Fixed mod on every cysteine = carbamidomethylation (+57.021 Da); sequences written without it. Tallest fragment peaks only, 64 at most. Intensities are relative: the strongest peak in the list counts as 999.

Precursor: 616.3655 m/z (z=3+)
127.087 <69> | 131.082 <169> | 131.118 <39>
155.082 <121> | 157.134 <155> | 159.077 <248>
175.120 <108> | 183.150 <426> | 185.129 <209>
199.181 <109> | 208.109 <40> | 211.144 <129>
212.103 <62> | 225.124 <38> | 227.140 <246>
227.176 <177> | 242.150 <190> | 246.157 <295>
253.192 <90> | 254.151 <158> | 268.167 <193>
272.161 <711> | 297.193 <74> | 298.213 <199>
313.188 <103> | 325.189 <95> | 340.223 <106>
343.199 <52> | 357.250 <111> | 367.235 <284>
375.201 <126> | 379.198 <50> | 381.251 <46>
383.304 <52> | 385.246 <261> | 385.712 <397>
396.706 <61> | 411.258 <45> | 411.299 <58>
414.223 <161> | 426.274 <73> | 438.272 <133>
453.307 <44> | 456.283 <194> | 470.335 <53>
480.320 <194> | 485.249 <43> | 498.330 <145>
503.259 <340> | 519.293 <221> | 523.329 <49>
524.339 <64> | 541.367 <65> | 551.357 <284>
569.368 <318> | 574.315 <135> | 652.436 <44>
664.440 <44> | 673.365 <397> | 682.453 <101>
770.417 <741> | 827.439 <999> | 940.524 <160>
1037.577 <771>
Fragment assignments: y8 (827.439) | y10 (1037.577) | y7 (770.417) | b3 (272.161) | internal PL-CO (183.150) | y7(2+) (385.712) | y6 (673.365) | y4 (503.259) | b6 (569.368) | y2 (246.157) | b4-H2O (367.235) | b6-H2O (551.357) | b4 (385.246) | b2 (159.077) | y10(2+) (519.293) | internal AL (185.129) | internal ALL (298.213) | b5-H2O (480.320) | internal PLG (268.167) | internal LQ (242.150) | internal LL (227.176) | a2 (131.082) | y8(2+) (414.223) | y9 (940.524) | b3-H2O (254.151) | internal AL-CO (157.134) | b5 (498.330) | y11-H2O(2+) (574.315) | internal PL (211.144) | y3 (375.201) | internal GP (155.082) | a4 (357.250) | internal LL-CO (199.181) | y1 (175.120) | internal ALQ (313.188) | b7 (682.453) | internal LGPG (325.189) | internal LALQ (426.274) | internal GP-CO (127.087) | internal GPG (212.103) | internal ALLL (411.299) | a5 (470.335) | b7-H2O (664.440) | y4-H2O (485.249)
Match: SALLLALQPLGPGLQEAR
ID confidence: 0.99
Formula: C83H143N23O24
Precursor error: +3.8 ppm
Share of listed intensity explained: 87%
Species: Homo sapiens
Measured neutral mass: 1846.075 Da

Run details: Organism of origin: Homo sapiens. The peptides result from digestion with trypsin. The peptide ions were fragmented by HCD.